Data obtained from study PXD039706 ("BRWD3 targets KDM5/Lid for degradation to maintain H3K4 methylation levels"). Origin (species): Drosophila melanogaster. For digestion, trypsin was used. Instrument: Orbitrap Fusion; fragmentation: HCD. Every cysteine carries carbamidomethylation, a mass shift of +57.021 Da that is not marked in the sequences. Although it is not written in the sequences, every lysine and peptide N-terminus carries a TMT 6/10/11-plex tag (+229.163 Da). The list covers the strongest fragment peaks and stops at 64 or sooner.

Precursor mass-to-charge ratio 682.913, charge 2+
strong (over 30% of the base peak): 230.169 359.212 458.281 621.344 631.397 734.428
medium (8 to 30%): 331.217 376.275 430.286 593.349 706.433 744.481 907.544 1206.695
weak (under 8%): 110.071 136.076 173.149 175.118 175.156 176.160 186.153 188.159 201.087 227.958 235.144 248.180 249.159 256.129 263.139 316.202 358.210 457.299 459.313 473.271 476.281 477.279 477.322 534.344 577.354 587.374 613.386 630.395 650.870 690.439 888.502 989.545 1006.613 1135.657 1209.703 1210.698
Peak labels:
imm. Y 136.076
intact tag 230.169
VY-CO internal 235.144
PGT internal 256.129
VY internal 263.139
y4++ 316.202
a1 331.217
b1 359.212
y1 376.275
a2 430.286
b2 458.281
y2-H2O 459.313
y2 477.322
y3 534.344
a3 593.349
y4-H2O 613.386
b3 621.344
y4 631.397
a4 706.433
b4 734.428
y5 744.481
b6 888.502
y6 907.544
b7 989.545
y7 1006.613
Likeliest peptide: EVYLPGTK (prob. 99%)
Mods: only the fixed ones
Elemental formula: C58[13C]8H107N11[15N]2O17
Monoisotopic mass: 1363.8117 Da
Bonds covered: 7 of 7
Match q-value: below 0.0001
From protein: Glutamate-rich WD repeat-containing protein 1 (l(2)09851, Q8SYL1)
Neutral mass: 1363.811 Da